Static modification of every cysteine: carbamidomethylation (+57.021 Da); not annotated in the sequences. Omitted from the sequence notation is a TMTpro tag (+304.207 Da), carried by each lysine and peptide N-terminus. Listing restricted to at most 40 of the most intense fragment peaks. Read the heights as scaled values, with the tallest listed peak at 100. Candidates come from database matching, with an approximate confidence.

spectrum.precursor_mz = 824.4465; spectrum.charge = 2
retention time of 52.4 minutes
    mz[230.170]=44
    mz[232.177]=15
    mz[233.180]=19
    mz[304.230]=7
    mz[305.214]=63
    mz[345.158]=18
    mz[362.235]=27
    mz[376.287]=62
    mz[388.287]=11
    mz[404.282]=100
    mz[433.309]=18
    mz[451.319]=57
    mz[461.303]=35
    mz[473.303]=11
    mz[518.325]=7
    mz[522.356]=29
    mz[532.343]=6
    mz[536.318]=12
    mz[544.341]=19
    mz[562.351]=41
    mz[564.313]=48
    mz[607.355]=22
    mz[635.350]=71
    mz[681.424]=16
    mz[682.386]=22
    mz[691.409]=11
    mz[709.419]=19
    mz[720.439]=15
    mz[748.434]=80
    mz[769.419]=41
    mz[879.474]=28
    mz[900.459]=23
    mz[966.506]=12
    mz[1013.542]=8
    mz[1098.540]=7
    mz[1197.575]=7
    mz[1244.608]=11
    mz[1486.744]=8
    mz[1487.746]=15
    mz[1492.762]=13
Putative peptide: VCALMSCAK
Probability correct: 99%
Mods: only the fixed ones; Error: -1.1 ppm; Backbone bonds with an ion: 8 of 8; Observed mass: 1646.878 Da; Order not shown by the fragments: none
Peak identities: intact tag = 305.214, int. CAL = 345.158, a1 = 376.287, b1 = 404.282, y1-H2O = 433.309, y1 = 451.319, y2 = 522.356, a2 = 536.318, b2 = 564.313, a3 = 607.355, b3 = 635.350, y3 = 682.386, a4 = 720.439, b4 = 748.434, y4 = 769.419, b5 = 879.474, y5 = 900.459, b6 = 966.506, y6 = 1013.542, b8 = 1197.575, y8 = 1244.608

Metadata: This one is from Rattus norvegicus. Experimental condition: material: whole brain. Cleavage enzyme: trypsin. Instrument and fragmentation method: Orbitrap Fusion, HCD.